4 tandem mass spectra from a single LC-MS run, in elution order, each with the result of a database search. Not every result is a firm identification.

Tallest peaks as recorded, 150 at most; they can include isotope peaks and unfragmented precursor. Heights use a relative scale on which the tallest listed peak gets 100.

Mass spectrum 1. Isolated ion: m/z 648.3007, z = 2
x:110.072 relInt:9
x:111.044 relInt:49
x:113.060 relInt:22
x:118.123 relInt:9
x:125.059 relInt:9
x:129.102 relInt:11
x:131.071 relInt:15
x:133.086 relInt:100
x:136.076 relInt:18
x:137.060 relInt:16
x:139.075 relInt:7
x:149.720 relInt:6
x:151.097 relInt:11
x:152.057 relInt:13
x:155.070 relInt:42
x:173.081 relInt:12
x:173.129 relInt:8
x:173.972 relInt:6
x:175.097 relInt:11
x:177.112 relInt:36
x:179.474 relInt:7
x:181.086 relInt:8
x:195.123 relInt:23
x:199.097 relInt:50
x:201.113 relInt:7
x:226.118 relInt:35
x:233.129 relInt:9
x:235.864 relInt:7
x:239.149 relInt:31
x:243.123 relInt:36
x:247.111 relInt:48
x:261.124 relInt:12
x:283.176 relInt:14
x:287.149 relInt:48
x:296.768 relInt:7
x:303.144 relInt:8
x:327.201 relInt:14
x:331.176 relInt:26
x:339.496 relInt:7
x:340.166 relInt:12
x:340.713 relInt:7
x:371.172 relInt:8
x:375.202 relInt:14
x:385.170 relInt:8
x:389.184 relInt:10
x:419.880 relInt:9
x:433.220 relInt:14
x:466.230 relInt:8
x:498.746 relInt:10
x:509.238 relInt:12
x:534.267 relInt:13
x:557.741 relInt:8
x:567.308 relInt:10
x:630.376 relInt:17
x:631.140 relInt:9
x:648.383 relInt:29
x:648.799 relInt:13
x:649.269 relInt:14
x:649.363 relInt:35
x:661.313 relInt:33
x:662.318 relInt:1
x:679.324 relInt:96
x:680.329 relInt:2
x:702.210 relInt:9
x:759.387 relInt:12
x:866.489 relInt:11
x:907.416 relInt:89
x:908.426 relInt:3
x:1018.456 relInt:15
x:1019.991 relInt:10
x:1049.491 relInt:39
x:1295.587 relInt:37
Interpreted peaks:
- imm. H, 110.072
- imm. Y, 136.076
- a2, 233.129
- y2, 247.111
- b2, 261.124
- y6^2, 340.166
- b3-H2O, 371.172
- b3, 389.184
- PPTH internal, 433.220
- y9-H2O^2, 509.238
- y6-H2O, 661.313
- y6-H2O iso1, 662.318
- y6, 679.324
- y6 iso1, 680.329
- y8, 907.416
- y8 iso1, 908.426
- y9-NH3, 1018.456
- b9, 1049.491
- p, 1295.587
Possible identities: {"YPQPMPPTHPM": "90%"}

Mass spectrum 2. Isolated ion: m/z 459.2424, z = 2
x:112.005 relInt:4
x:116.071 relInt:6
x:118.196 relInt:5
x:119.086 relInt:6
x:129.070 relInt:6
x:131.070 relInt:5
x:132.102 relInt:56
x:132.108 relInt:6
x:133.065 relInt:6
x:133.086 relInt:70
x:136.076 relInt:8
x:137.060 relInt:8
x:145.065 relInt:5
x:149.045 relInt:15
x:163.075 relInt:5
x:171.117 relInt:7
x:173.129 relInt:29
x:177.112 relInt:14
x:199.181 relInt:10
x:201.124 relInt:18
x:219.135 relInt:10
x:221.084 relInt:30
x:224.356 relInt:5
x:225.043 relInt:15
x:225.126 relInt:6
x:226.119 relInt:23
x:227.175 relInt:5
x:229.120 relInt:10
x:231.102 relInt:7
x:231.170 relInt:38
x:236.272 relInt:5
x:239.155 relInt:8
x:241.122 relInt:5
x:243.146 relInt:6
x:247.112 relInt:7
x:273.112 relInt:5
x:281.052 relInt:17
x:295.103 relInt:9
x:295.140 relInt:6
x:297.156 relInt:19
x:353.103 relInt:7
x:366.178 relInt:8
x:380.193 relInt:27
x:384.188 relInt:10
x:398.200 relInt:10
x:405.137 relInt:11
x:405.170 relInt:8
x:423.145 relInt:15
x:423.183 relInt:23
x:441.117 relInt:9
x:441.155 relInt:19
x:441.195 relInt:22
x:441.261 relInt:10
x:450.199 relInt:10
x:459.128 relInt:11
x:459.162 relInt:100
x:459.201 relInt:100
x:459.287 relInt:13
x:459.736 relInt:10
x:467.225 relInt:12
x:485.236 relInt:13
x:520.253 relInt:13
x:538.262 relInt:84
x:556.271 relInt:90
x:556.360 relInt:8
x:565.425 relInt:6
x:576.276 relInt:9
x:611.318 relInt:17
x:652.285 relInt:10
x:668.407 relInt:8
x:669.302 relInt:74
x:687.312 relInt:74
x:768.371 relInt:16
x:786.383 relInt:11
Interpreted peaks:
- y1, 132.102
- PQ internal, 226.119
- y2, 231.170
- b3-H2O, 295.140
- PQA internal, 297.156
- b4-H2O, 366.178
- b4, 384.188
- b5-H2O, 467.225
- b5, 485.236
- b6-H2O, 538.262
- b6, 556.271
- b7-H2O, 669.302
- b7, 687.312
- b8-H2O, 768.371
- b8, 786.383
Possible identities: {"SPQATAMVL": "99%"}

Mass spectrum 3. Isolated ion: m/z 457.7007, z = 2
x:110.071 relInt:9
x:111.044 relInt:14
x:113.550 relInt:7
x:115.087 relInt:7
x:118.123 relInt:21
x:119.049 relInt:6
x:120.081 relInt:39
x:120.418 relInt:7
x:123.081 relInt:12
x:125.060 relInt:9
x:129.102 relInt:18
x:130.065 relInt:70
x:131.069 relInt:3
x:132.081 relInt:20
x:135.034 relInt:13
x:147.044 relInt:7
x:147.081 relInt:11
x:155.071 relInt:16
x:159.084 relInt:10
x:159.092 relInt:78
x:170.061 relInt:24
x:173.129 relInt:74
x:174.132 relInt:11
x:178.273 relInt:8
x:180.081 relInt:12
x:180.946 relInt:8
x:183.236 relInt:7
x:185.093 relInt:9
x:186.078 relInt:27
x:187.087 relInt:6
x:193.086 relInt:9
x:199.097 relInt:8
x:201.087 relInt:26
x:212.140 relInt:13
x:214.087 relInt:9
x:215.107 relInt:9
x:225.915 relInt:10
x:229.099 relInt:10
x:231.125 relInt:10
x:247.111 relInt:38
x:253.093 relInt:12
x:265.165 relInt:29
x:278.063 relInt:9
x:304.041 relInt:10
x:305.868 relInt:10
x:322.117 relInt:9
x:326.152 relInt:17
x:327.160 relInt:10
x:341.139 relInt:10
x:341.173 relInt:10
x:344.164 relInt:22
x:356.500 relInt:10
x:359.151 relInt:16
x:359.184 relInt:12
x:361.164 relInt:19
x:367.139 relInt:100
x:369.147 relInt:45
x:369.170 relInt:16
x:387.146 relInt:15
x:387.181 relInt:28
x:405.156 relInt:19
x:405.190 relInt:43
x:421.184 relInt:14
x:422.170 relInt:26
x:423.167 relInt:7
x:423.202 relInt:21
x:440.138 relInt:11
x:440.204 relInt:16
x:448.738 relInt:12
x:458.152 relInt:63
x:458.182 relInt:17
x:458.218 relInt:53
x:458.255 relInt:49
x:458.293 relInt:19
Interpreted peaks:
- b2, 229.099
- y2, 247.111
- b3, 326.152
- y3, 344.164
Possible identities: {"MPPMGGPPM": "80%", "other": "20%"}

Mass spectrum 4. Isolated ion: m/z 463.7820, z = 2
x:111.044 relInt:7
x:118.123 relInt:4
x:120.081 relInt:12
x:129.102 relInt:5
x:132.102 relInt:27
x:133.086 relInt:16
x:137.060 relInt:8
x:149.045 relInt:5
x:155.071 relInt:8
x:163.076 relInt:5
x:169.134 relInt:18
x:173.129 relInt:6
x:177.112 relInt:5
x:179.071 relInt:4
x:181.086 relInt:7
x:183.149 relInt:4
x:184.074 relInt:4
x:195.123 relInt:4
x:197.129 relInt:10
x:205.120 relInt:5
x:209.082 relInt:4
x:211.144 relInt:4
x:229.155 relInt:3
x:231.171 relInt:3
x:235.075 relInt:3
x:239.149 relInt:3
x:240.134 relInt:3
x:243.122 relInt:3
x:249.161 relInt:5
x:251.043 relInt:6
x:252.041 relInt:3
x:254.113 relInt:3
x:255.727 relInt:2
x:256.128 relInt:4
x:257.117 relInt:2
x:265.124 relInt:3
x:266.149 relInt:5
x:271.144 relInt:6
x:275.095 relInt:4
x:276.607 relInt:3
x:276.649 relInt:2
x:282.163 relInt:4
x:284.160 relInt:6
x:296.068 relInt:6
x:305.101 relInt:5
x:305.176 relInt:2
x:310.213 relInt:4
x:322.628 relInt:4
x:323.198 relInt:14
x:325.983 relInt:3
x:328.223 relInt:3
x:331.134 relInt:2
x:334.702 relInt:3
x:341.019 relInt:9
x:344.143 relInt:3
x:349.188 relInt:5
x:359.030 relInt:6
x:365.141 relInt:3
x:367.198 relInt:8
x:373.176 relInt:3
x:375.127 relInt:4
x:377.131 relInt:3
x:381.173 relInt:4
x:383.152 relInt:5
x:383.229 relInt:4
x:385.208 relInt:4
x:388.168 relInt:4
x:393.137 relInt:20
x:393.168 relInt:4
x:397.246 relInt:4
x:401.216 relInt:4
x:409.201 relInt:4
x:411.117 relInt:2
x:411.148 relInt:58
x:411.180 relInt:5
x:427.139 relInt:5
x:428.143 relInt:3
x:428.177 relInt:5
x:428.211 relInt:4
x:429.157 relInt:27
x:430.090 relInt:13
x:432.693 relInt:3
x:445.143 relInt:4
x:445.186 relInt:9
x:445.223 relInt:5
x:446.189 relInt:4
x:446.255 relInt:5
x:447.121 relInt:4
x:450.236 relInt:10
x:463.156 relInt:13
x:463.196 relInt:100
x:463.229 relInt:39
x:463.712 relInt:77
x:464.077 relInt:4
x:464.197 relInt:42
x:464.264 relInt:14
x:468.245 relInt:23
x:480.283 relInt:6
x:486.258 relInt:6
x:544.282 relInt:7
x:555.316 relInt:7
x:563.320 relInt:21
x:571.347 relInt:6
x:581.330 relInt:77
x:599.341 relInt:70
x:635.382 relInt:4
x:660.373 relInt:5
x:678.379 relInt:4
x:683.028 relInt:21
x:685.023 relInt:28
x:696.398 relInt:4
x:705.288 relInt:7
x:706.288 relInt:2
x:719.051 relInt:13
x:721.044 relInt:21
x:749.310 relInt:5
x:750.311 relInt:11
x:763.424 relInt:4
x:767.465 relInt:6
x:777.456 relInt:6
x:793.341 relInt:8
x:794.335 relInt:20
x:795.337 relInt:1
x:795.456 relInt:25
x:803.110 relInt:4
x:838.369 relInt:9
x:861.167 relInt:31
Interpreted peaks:
- y1, 132.102
- a2, 183.149
- b2, 211.144
- y2, 231.171
- PVS-H2O internal, 266.149
- PVS internal, 284.160
- b3, 310.213
- y3, 328.223
- PVST internal, 385.208
- b4, 397.246
- b5-H2O, 480.283
- PVSTT internal, 486.258
- a6, 571.347
- b6-H2O, 581.330
- b6, 599.341
- b7-H2O, 678.379
- b7, 696.398
- a8, 767.465
- b8-H2O, 777.456
- b8, 795.456
Possible identities: {"IPVSTTPVL": "98%"}

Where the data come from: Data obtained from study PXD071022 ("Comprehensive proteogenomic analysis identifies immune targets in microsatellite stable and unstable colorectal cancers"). Taxon: Homo sapiens. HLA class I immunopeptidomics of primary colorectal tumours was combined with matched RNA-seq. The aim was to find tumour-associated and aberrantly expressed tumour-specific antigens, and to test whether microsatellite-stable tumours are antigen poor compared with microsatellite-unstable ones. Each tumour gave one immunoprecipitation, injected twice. The peptides were not produced by a protease digestion step. Instrument = Orbitrap Ascend.